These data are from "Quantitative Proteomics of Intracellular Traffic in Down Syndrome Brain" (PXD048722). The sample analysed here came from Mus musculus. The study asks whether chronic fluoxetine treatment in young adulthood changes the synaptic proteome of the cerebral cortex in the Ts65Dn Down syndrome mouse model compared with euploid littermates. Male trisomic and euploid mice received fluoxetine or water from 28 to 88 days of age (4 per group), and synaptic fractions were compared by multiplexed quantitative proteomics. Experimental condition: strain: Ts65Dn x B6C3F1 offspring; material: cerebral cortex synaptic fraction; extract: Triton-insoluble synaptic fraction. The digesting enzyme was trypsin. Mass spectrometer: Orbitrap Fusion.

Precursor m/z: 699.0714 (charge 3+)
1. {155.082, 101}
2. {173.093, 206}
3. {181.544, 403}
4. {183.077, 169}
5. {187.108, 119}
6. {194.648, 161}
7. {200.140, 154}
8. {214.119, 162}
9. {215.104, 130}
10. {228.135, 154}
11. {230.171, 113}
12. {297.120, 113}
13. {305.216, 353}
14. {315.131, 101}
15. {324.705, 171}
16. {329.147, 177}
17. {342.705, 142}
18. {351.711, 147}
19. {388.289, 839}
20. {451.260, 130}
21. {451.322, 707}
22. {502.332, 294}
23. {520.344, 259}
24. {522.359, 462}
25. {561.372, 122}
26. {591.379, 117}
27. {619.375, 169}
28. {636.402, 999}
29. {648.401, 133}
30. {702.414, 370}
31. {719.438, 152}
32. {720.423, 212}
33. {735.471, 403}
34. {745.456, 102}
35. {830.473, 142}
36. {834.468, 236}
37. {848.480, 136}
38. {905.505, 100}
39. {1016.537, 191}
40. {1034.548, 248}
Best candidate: EASK(tmtpro)QADVNLVNAK(tmtpro) (confidence 99%)
Modifications: a TMTpro tag on K4 and a TMTpro tag on K14
Molecular formula: C78[13C]14H157N21[15N]4O29
Calculated mass: 2094.1930 Da
Precursor mass error: -0.3 ppm
Matched intensity: 74%
Bond coverage: 7 of 13
Source protein: D-3-phosphoglycerate dehydrogenase (Phgdh, Q61753)
Species: Mus musculus
Order not fixed by the main ion series: E1-K4, A6-D7, V8-L10
Peak identities: [(173.093, "a2"), (183.077, "b2-18"), (187.108, "DV-28 internal"), (200.140, "NL-28 internal"), (214.119, "VN internal"), (215.104, "DV internal"), (228.135, "NL internal"), (305.216, "intact tag"), (315.131, "QAD internal"), (329.147, "DVN internal"), (351.711, "b4-18^2"), (451.260, "b6-18^2"), (451.322, "y1"), (502.332, "SK(tmtpro)-18 internal"), (520.344, "SK(tmtpro) internal"), (522.359, "y2"), (561.372, "K(tmtpro)Q internal"), (591.379, "ASK(tmtpro) internal"), (619.375, "y3-17"), (636.402, "y3"), (648.401, "SK(tmtpro)Q internal"), (702.414, "b4-18"), (719.438, "ASK(tmtpro)Q internal"), (720.423, "b4"), (735.471, "y4"), (830.473, "b5-18"), (848.480, "b5"), (1016.537, "b7-18"), (1034.548, "b7")]